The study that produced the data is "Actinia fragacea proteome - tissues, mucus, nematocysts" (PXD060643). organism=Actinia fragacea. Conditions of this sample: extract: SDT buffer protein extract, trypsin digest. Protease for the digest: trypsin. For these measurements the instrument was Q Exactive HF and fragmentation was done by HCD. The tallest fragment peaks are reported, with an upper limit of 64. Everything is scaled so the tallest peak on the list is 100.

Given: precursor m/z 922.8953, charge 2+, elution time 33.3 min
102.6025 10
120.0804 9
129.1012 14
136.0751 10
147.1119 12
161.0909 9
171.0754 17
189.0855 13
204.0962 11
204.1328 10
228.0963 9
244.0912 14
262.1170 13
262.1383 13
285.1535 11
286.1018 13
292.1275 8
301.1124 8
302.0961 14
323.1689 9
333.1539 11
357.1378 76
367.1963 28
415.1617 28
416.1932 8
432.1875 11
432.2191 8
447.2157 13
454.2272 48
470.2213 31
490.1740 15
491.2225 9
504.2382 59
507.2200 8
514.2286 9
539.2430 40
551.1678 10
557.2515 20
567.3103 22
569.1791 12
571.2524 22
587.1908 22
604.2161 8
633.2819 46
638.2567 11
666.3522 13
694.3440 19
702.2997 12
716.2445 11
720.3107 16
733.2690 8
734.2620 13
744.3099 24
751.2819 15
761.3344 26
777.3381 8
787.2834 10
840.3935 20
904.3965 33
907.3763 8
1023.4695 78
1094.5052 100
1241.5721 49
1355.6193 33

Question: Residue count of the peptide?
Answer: 17 residues long.

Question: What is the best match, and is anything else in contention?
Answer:
- STDGENFAVYQEGGQDK | almost certain

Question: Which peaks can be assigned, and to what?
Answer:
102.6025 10 ?
120.0804 9 imm. F
129.1012 14 y1-H2O
136.0751 10 imm. Y
147.1119 12 y1
161.0909 9 a2
171.0754 17 b2-H2O
189.0855 13 b2
204.0962 11 ?
204.1328 10 ?
228.0963 9 ?
244.0912 14 int EN
262.1170 13 int NF
262.1383 13 y2
285.1535 11 ?
286.1018 13 b3-H2O
292.1275 8 int YQ
301.1124 8 int GEN
302.0961 14 int DGE
323.1689 9 ?
333.1539 11 int NFA
357.1378 76 ?
367.1963 28 ?
415.1617 28 ?
416.1932 8 ?
432.1875 11 ?
432.2191 8 int NFAV
447.2157 13 y4
454.2272 48 ?
470.2213 31 ?
490.1740 15 b5
491.2225 9 ?
504.2382 59 y5
507.2200 8 ?
514.2286 9 ?
539.2430 40 y10-NH3^2
551.1678 10 ?
557.2515 20 ?
567.3103 22 ?
569.1791 12 ?
571.2524 22 ?
587.1908 22 b6-NH3
604.2161 8 b6
633.2819 46 y6
638.2567 11 ?
666.3522 13 ?
694.3440 19 ?
702.2997 12 ?
716.2445 11 ?
720.3107 16 ?
733.2690 8 b7-H2O
734.2620 13 b7-NH3
744.3099 24 y7-NH3
751.2819 15 b7
761.3344 26 y7
777.3381 8 ?
787.2834 10 ?
840.3935 20 ?
904.3965 33 ?
907.3763 8 y8-NH3
1023.4695 78 y9
1094.5052 100 y10
1241.5721 49 y11
1355.6193 33 y12

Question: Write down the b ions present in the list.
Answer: b2, b5, b6 and b7.

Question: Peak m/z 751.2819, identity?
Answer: The signal at m/z 751.2819 corresponds to b7, namely the first 7 residues (STDGENF), charge 1+.

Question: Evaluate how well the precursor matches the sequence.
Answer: The theoretical value, m/z 922.9003, yields a relative error of -5.4 ppm.